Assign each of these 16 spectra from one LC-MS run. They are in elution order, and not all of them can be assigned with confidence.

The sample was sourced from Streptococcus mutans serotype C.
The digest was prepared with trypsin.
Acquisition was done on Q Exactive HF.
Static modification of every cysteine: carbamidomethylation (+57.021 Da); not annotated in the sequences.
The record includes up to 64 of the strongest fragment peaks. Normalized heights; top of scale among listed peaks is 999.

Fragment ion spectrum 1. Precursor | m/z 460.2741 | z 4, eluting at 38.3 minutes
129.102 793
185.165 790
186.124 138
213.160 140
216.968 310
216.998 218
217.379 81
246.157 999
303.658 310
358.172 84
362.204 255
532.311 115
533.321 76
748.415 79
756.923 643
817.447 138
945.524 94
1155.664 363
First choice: IVIN[Deamidated]GGKPLKGEVAVSGAK
Confidence in the match: 0.90
Monoisotopic mass: 1837.0673 Da
Share of listed intensity explained: 63%
Backbone bonds with an ion: 6 of 18
Species: Streptococcus mutans
Identified fragments: 129.102 y1-H2O; 185.165 a2; 756.923 y16 2+; 1155.664 y12; 362.204 y4; 213.160 b2; 186.124 int(GK); 817.447 y9; 532.311 y6; 358.172 int(N[Deamidated]GGK); 748.415 y16-NH3 2+

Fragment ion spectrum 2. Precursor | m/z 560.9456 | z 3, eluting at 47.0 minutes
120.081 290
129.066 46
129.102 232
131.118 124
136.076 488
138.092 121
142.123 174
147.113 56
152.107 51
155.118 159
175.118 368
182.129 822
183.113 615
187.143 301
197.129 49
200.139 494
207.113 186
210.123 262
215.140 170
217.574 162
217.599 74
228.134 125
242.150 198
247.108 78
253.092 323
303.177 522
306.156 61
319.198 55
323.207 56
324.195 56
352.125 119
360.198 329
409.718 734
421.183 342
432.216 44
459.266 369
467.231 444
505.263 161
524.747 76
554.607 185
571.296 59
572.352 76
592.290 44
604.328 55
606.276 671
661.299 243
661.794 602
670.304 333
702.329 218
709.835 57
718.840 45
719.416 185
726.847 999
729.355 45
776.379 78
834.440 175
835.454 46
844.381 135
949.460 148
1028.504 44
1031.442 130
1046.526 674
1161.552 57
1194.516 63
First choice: QVLQYDDVMREQR at M+1
Confidence in the match: 0.99
Monoisotopic mass: 1678.8097 Da
Share of listed intensity explained: 51%
Backbone bonds with an ion: 10 of 12
Species: Streptococcus mutans
Identified fragments: 726.847 y11 2+; 409.718 y6 2+; 606.276 y9 2+; 661.794 y10-NH3 2+; 303.177 y2; 200.139 a2; 136.076 imm(Y); 467.231 y7 2+; 175.118 y1; 670.304 y10 2+; 210.123 b2-H2O; 661.299 y10-H2O 2+; 702.329 y5-NH3; 242.150 int(LQ); 554.607 prec-H2O 3+; 844.381 b7-H2O; 228.134 b2; 776.379 y12 2+; 524.747 y8 2+; 1194.516 y9-NH3; 571.296 y4-NH3; 323.207 b3-H2O; 324.195 b3-NH3; 729.355 b6-H2O; 432.216 y3

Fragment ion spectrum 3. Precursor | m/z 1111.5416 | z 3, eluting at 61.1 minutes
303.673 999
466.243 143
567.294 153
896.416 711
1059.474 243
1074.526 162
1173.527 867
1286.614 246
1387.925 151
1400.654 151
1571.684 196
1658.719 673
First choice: LTSSQSAGKDVSNTIAISGNNINYSNQTGYAR at M+1
Confidence in the match: 0.65
Other candidates: LTSSQSAGKDVSNTIAISGN[Deamidated]NINYSNQTGYAR 0.10; LTSSQSAGKDVSN[Deamidated]TIAISGNNINYSNQTGYAR 0.10
Either deamidation, or the instrument picked a heavier isotope.
Species: Streptococcus mutans
Identified fragments (first sequence): 1173.527 y10; 896.416 y8; 1658.719 y15; 1286.614 y11; 1059.474 y9; 1074.526 b11; 567.294 y5; 1400.654 y12; 466.243 y4

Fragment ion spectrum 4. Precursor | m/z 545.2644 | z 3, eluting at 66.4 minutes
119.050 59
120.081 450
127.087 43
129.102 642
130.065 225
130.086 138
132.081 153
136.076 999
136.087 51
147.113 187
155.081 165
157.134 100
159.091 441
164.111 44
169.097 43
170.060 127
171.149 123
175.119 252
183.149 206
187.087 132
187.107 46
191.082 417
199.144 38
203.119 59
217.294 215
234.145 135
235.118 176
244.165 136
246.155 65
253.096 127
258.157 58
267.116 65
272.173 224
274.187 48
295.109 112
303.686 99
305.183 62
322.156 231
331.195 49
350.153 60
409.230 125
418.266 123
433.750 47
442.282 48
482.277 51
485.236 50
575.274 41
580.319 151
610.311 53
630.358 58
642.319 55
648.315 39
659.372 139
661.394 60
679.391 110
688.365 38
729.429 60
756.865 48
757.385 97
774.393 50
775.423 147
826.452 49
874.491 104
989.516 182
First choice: YWM[Oxidation]FDVNDKLASK at M+1
Confidence in the match: 0.98
Monoisotopic mass: 1631.7654 Da
Share of listed intensity explained: 46%
Backbone bonds with an ion: 9 of 12
Species: Streptococcus mutans
Identified fragments: 136.076 imm(Y); 129.102 y1-H2O; 120.081 imm(F); 159.091 imm(W); 322.156 a2; 147.113 y1; 989.516 y9; 775.423 y7; 130.086 y1-NH3; 234.145 y2; 418.266 y4; 874.491 y8; 305.183 y3; 350.153 b2; 661.394 y6; 642.319 y11 2+; 331.195 y6 2+

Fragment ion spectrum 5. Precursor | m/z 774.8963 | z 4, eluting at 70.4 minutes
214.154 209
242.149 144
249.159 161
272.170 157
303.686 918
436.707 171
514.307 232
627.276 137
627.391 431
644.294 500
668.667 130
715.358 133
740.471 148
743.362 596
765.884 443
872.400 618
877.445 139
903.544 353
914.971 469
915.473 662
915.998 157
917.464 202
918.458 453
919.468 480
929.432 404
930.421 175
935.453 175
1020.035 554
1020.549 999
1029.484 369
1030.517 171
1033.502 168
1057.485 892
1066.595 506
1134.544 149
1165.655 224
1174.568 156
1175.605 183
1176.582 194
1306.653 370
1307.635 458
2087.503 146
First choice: SGDRVEVEGQPIYN[Deamidated]EEKVYYLLNKPR
Confidence in the match: 0.55
Other candidates: SGDRVEVEGQPIYNEEKVYYLLNKPR at M+1 0.35
Either deamidation, or the instrument picked a heavier isotope.
Species: Streptococcus mutans
Identified fragments (first sequence): 1020.549 y16 2+; 1057.485 b10; 915.473 y14 2+; 872.400 b8; 743.362 b7; 1066.595 y8; 644.294 b6; 627.391 y5; 929.432 b9; 1029.484 a10; 903.544 y7; 514.307 y4; 1165.655 y9; 436.707 b8 2+; 272.170 y2; 740.471 y6; 627.276 b6-NH3

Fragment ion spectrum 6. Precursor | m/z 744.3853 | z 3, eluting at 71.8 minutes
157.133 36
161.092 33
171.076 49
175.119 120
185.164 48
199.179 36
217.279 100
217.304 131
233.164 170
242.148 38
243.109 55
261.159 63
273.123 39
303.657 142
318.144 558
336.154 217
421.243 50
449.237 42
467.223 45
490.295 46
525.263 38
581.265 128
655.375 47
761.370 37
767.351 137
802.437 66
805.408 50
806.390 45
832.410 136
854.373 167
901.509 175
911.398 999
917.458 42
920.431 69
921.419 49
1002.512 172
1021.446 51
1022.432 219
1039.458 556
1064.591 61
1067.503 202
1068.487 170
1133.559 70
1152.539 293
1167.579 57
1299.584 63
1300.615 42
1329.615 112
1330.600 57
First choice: KIIGNEFVYVFDDEASKQK at M+1
Confidence in the match: 0.90
Monoisotopic mass: 2229.1317 Da
Share of listed intensity explained: 13%
Backbone bonds with an ion: 8 of 18
Species: Streptococcus mutans
Identified fragments: 1067.503 y9; 901.509 b8; 1329.615 y11; 920.431 y8; 802.437 b7; 1064.591 b9; 805.408 y7; 655.375 b6; 490.295 y4

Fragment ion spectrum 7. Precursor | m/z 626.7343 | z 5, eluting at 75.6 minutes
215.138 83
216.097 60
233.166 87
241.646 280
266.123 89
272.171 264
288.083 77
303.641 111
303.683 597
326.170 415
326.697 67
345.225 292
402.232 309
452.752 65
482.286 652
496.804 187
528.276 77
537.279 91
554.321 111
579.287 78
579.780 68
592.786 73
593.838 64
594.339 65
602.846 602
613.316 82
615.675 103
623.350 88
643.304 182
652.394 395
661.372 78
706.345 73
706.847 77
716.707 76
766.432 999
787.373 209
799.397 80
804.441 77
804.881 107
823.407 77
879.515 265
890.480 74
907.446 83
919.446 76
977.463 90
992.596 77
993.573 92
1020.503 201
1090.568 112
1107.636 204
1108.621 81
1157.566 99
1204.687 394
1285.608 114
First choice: TN[Deamidated]GDGYKGLIHQPNTSKLPDLINGIHAVR
Confidence in the match: 0.65
Identified fragments: 766.432 y7; 482.286 y4; 602.846 y11 2+; 326.170 int(LPD); 652.394 y6; 1204.687 y11; 402.232 y11 3+; 345.225 y3; 241.646 y4 2+; 879.515 y8; 1107.636 y10; 1020.503 b10; 496.804 y9 2+; 643.304 b12 2+; 1285.608 b12; 554.321 y10 2+; 615.675 y17 3+; 1157.566 b11; 266.123 int(HQ); 799.397 b15 2+; 579.287 b11 2+; 288.083 int(N[Deamidated]GD); 992.596 y9; 528.276 int(PNTSK); 326.697 y6 2+; 594.339 y11-NH3 2+; 593.838 y11-H2O 2+; 216.097 int(NT)

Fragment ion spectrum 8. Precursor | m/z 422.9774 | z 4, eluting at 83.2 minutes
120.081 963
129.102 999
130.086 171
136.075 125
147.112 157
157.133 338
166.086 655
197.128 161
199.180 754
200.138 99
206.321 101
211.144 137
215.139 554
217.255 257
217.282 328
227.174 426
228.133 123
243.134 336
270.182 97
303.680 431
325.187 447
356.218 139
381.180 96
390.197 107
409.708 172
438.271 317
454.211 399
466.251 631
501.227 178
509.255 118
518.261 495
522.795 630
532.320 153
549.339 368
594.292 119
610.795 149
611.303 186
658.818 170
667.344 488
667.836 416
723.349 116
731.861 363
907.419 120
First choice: LLELNAPGIIVQNEK with a calcium ion in place of two protons (+37.947 Da); the site is not settled
Confidence in the match: 0.40
Identified fragments: 129.102 y1-H2O; 199.180 a2; 518.261 y9 2+; 667.344 y12 2+; 227.174 b2; 731.861 y13 2+; 130.086 y1-NH3; 658.818 y12-NH3 2+; 147.112 y1; 610.795 y11 2+; 356.218 b3; 509.255 y9-H2O 2+; 723.349 y13-NH3 2+

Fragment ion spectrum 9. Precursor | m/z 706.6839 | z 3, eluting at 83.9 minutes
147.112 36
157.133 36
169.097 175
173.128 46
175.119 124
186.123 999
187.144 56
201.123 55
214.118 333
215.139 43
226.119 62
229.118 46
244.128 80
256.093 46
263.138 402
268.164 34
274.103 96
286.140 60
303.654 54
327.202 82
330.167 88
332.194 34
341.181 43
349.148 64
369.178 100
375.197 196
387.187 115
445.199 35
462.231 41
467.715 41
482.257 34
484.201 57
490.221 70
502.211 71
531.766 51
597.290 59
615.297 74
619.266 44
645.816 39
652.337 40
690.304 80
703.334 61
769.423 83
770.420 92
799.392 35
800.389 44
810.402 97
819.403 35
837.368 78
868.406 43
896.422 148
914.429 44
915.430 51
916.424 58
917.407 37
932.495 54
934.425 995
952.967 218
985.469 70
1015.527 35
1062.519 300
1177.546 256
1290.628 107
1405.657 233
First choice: NVLGDTIDLDKPFAEDAER
Confidence in the match: 0.99
Monoisotopic mass: 2117.0277 Da
Share of listed intensity explained: 72%
Backbone bonds with an ion: 14 of 18
Species: Streptococcus mutans
Identified fragments: 186.123 a2; 934.425 y8; 214.118 b2; 1062.519 y9; 1177.546 y10; 1405.657 y12; 952.967 y17 2+; 375.197 y3; 896.422 y16 2+; 175.119 y1; 387.187 int(LGDT); 1290.628 y11; 810.402 y14 2+; 274.103 int(GDT); 330.167 int(DTI); 327.202 b3; 244.128 int(DK); 690.304 y6; 837.368 y7; 490.221 y4; 703.334 y12 2+; 286.140 int(LGD); 187.144 int(TI-CO); 201.123 int(ID-CO); 531.766 y9 2+; 229.118 int(ID); 256.093 int(GDT-H2O); 619.266 y5; 215.139 int(TI); 341.181 int(DKP); 467.715 y8 2+; 645.816 y11 2+; 917.407 y8-NH3

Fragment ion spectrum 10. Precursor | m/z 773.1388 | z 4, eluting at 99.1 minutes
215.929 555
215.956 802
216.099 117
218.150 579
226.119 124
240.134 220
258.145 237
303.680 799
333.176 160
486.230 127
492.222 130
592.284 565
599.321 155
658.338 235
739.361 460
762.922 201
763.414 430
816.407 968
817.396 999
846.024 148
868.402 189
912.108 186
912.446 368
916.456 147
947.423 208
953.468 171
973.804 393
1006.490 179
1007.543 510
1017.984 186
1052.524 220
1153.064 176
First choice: RVN[Deamidated]DLKDIFENSDYITIHVPLNDETK
Confidence in the match: 0.45
Other candidates: R[Deamidated]VNDLKDIFENSDYITIHVPLNDETK 0.10
The peaks do not settle the modification site.
Identified fragments (first sequence): 816.407 y7; 912.446 b15 2+; 1052.524 y9; 762.922 y13-H2O 2+; 599.321 b5; 492.222 y4; 486.230 b4

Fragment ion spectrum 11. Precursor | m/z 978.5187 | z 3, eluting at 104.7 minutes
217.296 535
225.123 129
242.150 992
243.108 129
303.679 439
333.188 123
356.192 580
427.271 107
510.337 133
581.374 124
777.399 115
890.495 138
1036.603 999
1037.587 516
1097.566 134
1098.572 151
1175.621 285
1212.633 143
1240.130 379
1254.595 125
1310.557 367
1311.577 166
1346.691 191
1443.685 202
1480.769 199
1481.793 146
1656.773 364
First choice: IQNVEGVEVTRIN[Deamidated]DLTDPNMLAHLLK
Confidence in the match: 0.65
Other candidates: IQNVEGVEVTRINDLTDPN[Deamidated]MLAHLLK 0.10; IQNVEGVEVTR[Deamidated]INDLTDPNMLAHLLK 0.05
The peaks do not settle the modification site.
Species: Streptococcus mutans
Identified fragments (first sequence): 1036.603 y9; 242.150 b2; 356.192 b3; 1240.130 y22 2+; 1175.621 y21 2+; 1480.769 y13; 1346.691 y24 2+; 1097.566 y19 2+; 510.337 y4; 243.108 int(QN); 225.123 b2-NH3; 581.374 y5

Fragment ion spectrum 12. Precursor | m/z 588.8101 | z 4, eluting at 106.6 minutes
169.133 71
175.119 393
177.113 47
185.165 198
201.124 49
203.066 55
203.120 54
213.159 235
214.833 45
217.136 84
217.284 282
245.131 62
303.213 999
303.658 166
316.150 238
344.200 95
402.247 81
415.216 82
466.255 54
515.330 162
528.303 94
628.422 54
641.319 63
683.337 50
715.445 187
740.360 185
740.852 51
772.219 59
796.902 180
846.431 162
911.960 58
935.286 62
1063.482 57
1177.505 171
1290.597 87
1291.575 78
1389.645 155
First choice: SDIVLMVLNAEEGIREYDKR at M+2
Confidence in the match: 0.99
Monoisotopic mass: 2349.1998 Da
Share of listed intensity explained: 61%
Backbone bonds with an ion: 10 of 19
Species: Streptococcus mutans
Identified fragments: 303.213 y2; 175.119 y1; 316.150 b3; 213.159 int(IV); 185.165 int(IV-CO); 740.360 y12 2+; 796.902 y13 2+; 846.431 y14 2+; 344.200 int(VLM); 528.303 b5; 217.136 int(LM-CO); 415.216 b4; 245.131 int(LM); 911.960 y15 2+; 203.066 b2; 683.337 y11 2+

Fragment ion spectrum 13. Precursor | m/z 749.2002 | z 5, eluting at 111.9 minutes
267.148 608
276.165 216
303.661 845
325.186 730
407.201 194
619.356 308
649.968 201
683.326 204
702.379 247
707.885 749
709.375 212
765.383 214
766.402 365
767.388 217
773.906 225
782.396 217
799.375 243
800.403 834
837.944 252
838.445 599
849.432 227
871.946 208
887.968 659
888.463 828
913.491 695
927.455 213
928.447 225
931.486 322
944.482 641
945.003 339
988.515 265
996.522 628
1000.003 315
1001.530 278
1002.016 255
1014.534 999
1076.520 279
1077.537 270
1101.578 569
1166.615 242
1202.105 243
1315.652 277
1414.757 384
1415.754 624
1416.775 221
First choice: FFPHTAVITPNLAEAELLTQ[Deamidated]MPIKNLDDMKAAAK at M+2
Confidence in the match: 0.50
Other candidates: FFPHTAVITPNLAEAELLTQMPIKNLDDMKAAAK at M+3 0.35
Either deamidation, or the instrument picked a heavier isotope.
Species: Streptococcus mutans
Identified fragments (first sequence): 1014.534 b9; 800.403 b7; 888.463 y16 2+; 707.885 y13 2+; 325.186 int(PNL); 913.491 b8; 944.482 y9-H2O; 996.522 b9-H2O; 1415.754 y13 isotope; 267.148 a2; 838.445 y15 2+ isotope; 1101.578 y20 2+; 1414.757 y13; 945.003 y17 2+; 619.356 y6; 1076.520 y10; 1001.530 y18 2+; 837.944 y15 2+; 782.396 b7-H2O; 683.326 b6-H2O; 407.201 int(PHTA)

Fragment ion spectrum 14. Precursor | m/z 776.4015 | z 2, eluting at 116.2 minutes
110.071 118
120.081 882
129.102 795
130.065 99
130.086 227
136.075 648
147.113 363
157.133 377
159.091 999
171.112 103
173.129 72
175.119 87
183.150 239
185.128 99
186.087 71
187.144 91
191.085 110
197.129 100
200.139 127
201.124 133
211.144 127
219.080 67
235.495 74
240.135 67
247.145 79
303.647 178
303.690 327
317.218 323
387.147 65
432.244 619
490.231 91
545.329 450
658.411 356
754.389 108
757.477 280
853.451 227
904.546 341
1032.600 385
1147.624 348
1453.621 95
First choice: MSWDGAFVILN[Deamidated]GLK
Confidence in the match: 0.99
Monoisotopic mass: 1550.7803 Da
Share of listed intensity explained: 66%
Backbone bonds with an ion: 10 of 13
Species: Streptococcus mutans
Identified fragments: 159.091 imm(W); 120.081 imm(F); 129.102 y1-H2O; 432.244 y4; 545.329 y5; 1032.600 y10; 147.113 y1; 658.411 y6; 1147.624 y11; 904.546 y8; 317.218 y3; 757.477 y7; 130.086 y1-NH3; 191.085 a2; 171.112 int(GL); 247.145 int(FV); 219.080 b2; 387.147 b3-H2O

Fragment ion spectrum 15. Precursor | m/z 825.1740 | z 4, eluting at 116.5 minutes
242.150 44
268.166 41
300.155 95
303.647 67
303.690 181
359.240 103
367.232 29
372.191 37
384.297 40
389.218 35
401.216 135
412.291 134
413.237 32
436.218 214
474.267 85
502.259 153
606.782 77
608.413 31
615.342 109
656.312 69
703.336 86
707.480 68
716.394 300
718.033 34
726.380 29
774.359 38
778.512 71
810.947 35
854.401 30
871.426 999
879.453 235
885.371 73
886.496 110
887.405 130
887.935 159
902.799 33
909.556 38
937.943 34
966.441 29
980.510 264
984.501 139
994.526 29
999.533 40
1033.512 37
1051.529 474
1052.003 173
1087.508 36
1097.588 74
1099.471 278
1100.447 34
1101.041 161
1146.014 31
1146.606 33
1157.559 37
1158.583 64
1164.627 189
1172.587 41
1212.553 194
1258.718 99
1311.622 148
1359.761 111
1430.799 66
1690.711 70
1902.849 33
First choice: KLGIPVVAMVDTNADPDDIDVIIPANDDAIR and a sodium ion in place of a proton (+21.982 Da), position not fixed by the fragments
Confidence in the match: 0.40
Identified fragments: 871.426 y8; 436.218 y8 2+; 1101.041 b21 2+; 984.501 y9; 412.291 b4; 359.240 y3; 300.155 int(DAI); 703.336 y6; 474.267 y4; 1097.588 y10; 778.512 b8; 707.480 b7; 268.166 int(GIP); 384.297 a4; 909.556 b9; 608.413 b6; 854.401 y8-NH3; 367.232 int(GIPV)

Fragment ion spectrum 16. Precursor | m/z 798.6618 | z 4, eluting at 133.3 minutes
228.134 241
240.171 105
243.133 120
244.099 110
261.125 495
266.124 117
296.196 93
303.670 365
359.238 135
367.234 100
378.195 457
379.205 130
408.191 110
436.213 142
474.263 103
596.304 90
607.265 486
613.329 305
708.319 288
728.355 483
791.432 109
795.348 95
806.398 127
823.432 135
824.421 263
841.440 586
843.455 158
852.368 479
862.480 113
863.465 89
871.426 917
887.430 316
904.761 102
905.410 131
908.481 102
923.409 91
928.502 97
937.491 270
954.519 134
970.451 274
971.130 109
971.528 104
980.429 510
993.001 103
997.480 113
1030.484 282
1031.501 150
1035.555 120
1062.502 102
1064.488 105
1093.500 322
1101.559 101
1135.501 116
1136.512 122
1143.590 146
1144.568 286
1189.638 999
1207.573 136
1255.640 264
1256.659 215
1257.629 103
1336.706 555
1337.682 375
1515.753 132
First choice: EVKEAGNIILFFDEIHQILGAGSTGGDSGSK at M+2
Confidence in the match: 0.80
Other candidates: EVKEAGNIILFFDEIHQ[Deamidated]ILGAGSTGGDSGSK at M+1 0.10
Either deamidation, or the instrument picked a heavier isotope.
Species: Streptococcus mutans
Identified fragments (first sequence): 1189.638 b22-NH3 2+; 841.440 b8; 980.429 y12; 607.265 y7; 728.355 b7; 852.368 y10; 378.195 y4; 1093.500 y13; 708.319 y8; 937.491 b9-NH3; 824.421 b8-NH3; 823.432 b8-H2O; 954.519 b9; 905.410 y11-H2O; 795.348 y9; 923.409 y11; 596.304 b6-H2O